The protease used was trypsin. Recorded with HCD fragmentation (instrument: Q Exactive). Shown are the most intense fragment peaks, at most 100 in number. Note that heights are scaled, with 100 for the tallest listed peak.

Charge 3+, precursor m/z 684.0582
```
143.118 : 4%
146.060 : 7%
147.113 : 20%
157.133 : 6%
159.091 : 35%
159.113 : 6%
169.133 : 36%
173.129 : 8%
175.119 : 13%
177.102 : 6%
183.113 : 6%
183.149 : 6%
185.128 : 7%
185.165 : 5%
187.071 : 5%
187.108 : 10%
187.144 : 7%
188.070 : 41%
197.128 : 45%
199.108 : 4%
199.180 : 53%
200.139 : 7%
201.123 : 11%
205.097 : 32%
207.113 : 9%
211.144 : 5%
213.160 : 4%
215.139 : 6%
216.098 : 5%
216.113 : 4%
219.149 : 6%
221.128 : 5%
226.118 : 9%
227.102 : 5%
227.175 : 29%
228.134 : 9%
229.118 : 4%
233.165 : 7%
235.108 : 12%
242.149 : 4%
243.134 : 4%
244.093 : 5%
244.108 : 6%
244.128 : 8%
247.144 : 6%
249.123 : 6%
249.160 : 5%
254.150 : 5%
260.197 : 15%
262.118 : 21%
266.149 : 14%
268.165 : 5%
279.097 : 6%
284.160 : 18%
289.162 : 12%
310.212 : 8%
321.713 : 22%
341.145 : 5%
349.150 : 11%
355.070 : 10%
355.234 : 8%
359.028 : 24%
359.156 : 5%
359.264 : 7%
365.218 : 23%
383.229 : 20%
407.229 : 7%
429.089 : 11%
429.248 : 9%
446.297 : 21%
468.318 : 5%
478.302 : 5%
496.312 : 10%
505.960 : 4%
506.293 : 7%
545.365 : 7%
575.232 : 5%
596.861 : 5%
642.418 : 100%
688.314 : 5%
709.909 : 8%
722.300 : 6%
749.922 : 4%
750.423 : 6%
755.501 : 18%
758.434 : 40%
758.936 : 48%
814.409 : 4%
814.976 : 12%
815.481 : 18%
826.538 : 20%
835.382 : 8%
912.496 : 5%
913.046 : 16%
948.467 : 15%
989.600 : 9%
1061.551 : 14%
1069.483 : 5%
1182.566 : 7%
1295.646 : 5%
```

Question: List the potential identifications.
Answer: LLFTDKDDLYALPVSVLK [0.99]

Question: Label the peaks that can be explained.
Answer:
y(6)+ 642.42
a(2)+ 199.18
b(2)+ 227.18
y(6)++ 321.71
y(4)+ 446.30
y(8)+ 826.54
internal PVSV 383.23
y(1)+ 147.11
y(7)+ 755.50
internal PVS 284.16
y(2)+ 260.20
b(8)+ 948.47
b(9)+ 1061.55
internal PVS-H2O 266.15
internal PVSVL 496.31
y(9)+ 989.60
internal LPV 310.21
y(5)+ 545.37
y(3)+ 359.26
y(4)-NH3++ 215.14
b(11)+ 1295.65
internal DKD 359.16
y(16)++ 912.50